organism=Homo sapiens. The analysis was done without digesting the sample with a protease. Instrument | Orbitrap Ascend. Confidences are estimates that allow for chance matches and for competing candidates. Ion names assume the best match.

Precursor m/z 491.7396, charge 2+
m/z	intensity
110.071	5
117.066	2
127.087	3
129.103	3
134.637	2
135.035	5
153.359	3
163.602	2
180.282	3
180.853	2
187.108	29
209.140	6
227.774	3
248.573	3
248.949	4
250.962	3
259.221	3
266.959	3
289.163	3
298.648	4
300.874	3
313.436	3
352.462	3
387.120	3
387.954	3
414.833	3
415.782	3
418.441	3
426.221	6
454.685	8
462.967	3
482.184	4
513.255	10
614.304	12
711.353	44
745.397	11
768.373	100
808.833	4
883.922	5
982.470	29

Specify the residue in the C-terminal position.
R = arginine.

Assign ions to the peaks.
y(2)+ 289.163; y(3)+ 426.221; y(4)+ 513.255; y(5)+ 614.304; y(6)+ 711.353; y(7)+ 768.373; y(5)-H2O++ 298.648; a(2)+ 187.108; precursor+ 982.470; immonium H 110.071

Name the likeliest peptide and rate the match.
DVGPTSHNR (0.99)